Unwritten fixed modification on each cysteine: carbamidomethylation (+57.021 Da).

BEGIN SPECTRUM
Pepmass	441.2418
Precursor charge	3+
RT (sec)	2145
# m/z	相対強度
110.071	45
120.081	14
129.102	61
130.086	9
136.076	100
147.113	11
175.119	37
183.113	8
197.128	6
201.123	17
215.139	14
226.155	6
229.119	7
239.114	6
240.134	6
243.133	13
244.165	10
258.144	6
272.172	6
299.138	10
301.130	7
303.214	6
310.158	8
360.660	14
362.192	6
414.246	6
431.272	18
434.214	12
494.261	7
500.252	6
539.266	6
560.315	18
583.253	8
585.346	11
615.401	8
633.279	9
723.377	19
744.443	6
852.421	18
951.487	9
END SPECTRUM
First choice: KLEVEYEQKR (very strong, 98%)
Precursor error: -0.1 ppm
Taxon: Mus musculus
Order taken from the database: K1-E3
Peak annotations: imm. Y at 136.076, y1 at 175.119, y5 at 723.377, y4 at 560.315, y3 at 431.272, y6 at 852.421, EV-CO internal at 201.123, LE-CO internal at 215.139, LE internal at 243.133, y7 at 951.487, EV internal at 229.119, y2 at 303.214, y3-NH3 at 414.246, y5 2+ at 362.192

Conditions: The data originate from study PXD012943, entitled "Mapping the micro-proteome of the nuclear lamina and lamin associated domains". The biological material was derived from Mus musculus. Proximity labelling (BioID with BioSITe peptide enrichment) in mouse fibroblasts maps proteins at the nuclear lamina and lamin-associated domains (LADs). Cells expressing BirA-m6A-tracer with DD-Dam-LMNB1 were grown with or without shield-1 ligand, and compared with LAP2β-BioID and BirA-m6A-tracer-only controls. Protease used: trypsin. Setup: LTQ Orbitrap, HCD.